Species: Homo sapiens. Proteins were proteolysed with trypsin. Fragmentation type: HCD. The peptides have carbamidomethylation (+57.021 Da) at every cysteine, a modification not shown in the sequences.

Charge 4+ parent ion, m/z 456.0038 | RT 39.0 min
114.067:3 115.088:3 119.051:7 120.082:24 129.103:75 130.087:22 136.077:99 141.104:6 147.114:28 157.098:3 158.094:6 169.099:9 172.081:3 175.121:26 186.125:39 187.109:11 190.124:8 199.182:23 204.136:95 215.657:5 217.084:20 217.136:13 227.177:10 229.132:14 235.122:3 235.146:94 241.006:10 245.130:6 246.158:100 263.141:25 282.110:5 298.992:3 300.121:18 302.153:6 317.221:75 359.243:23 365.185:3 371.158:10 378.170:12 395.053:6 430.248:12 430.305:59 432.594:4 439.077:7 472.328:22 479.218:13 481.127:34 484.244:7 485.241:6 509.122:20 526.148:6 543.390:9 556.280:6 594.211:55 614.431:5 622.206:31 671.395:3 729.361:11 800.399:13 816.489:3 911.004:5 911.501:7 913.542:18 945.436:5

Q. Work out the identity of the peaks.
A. 147.114 = y(1); 204.136 = y(2); 317.221 = y(3); 430.305 = y(4); 215.657 = y(4)^2; 543.390 = y(5); 614.431 = y(6); 816.489 = y(8); 913.542 = y(9); 263.141 = b(2); 378.170 = b(3); 479.218 = b(4); 129.103 = y(1)-H2O; 130.087 = y(1)-NH3; 186.125 = y(2)-H2O; 187.109 = y(2)-NH3; 245.130 = b(2)-H2O; 235.146 = a(2); 911.004 = precursor^2; 199.182 = internal LI-CO; 217.084 = internal DT; 227.177 = internal LI; 282.110 = internal PSD-H2O; 300.121 = internal PSD; 302.153 = internal PFG; 371.158 = internal PSDA; 430.248 = internal PFGK; 484.244 = internal PSDAL; 120.082 = imm F; 136.077 = imm Y; 911.501 = precursor^2+i

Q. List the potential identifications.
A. YVDTPFGKPSDALILGK - 0.99

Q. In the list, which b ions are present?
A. b2, b3 and b4.

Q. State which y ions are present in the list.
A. y1, y2, y3, y4, y5, y6, y8 and y9.

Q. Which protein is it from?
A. S-methyl-5'-thioadenosine phosphorylase (MTAP, Q13126), residues 33 to 49.

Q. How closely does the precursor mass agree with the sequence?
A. The deviation from the calculated m/z of 456.0003 is +7.7 ppm.